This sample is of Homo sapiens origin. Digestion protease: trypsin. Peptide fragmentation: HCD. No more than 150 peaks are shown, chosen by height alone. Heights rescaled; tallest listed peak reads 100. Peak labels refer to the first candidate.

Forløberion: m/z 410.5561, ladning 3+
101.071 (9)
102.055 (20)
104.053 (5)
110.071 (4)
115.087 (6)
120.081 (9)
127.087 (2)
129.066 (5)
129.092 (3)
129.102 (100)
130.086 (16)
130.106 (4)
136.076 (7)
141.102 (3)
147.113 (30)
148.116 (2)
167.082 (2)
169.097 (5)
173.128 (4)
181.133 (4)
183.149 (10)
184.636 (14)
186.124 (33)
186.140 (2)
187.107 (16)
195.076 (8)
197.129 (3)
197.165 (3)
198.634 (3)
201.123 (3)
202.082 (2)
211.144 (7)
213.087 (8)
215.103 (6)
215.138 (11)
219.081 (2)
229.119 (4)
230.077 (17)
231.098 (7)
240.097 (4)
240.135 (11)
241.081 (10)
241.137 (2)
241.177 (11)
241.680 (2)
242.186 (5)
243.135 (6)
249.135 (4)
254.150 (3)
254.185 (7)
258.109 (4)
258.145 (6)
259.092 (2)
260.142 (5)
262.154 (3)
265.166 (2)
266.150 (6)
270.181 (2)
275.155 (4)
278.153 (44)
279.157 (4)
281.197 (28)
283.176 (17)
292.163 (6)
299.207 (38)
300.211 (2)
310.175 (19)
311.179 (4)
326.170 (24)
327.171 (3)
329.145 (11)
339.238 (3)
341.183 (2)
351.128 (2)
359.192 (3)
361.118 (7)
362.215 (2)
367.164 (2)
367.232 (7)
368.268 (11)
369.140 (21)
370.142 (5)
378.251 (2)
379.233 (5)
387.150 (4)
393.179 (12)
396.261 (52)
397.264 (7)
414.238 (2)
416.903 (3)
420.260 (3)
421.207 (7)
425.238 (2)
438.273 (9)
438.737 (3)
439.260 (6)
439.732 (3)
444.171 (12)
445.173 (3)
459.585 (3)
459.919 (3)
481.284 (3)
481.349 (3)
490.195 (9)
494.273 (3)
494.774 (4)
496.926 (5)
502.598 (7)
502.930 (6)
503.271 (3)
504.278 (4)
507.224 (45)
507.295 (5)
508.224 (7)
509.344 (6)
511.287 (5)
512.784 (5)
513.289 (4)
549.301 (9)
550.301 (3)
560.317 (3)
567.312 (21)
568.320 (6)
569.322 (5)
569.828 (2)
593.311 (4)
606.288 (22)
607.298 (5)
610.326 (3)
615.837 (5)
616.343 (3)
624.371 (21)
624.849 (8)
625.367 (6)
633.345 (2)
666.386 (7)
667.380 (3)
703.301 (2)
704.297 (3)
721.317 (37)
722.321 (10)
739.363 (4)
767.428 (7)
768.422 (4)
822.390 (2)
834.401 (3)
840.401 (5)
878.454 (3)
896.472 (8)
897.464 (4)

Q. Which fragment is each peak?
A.
147.113,y(1)
278.153,y(2)
393.179,y(3)
507.224,y(4)
606.288,y(5)
721.317,y(6)
834.401,y(7)
186.124,b(2)
299.207,b(3)
396.261,b(4)
198.634,b(4)^2
509.344,b(5)
624.371,b(6)
129.102,y(1)-18
130.086,y(1)-17
260.142,y(2)-18
490.195,y(4)-17
703.301,y(6)-18
704.297,y(6)-17
169.097,b(2)-17
281.197,b(3)-18
141.102,b(3)-18^2
378.251,b(4)-18
379.233,b(4)-17
368.268,a(4)
481.349,a(5)
326.170,int PLD
329.145,int DVN
339.238,int KIP
361.118,int NDM
425.238,int PLDV
444.171,int DVND
104.053,immonium M
130.106,y(1)-18 M+1
148.116,y(1) M+1
279.157,y(2) M+1
300.211,b(3) M+1
327.171,int PLD M+1
397.264,b(4) M+1
445.173,int DVND M+1
508.224,y(4) M+1
722.321,y(6) M+1

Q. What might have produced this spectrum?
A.
  GKIPLDVNDMK (99%)

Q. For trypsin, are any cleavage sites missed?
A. No cut occurred after K2, so the count is 1.

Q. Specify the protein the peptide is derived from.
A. Cysteine desulfurase (NFS1, Q9Y697), residues 238 to 248.